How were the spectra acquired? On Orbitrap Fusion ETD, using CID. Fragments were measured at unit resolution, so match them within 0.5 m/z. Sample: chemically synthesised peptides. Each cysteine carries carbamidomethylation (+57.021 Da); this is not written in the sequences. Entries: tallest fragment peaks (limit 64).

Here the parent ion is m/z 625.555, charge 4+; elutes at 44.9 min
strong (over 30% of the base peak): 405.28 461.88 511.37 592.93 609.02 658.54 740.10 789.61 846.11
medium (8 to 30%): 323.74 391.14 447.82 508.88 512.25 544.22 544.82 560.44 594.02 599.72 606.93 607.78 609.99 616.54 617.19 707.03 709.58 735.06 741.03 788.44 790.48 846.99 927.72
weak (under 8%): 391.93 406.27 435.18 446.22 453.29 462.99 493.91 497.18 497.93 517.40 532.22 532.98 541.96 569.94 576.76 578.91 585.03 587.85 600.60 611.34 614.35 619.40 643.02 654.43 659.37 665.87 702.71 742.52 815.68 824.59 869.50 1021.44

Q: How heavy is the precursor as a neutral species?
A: That works out to 2498.191 Da: (m/z − 1.00728) × 4.

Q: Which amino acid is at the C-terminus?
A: Arginine, i.e. R.

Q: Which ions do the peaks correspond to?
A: 446.22 = y4, 517.40 = y5, 654.43 = y6, 869.50 = y8, 508.88 = y9^2, 609.02 = y11^2, 658.54 = y12^2, 740.10 = y13^2, 789.61 = y14^2, 846.11 = y15^2, 927.72 = y16^2, 735.06 = y19^3, 788.44 = y20^3, 532.22 = b4, 323.74 = b5^2, 405.28 = b6^2, 461.88 = b7^2, 1021.44 = b8, 511.37 = b8^2, 592.93 = b9^2, 707.03 = b11^2, 742.52 = b12^2, 544.22 = y10^2 or b13^3

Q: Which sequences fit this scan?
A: HCPHNYLVYVEAFSQHAITGR - very strong, 99%

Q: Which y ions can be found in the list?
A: y4, y5, y6, y8, y9, y11, y12, y13, y14, y15, y16, y19 and y20.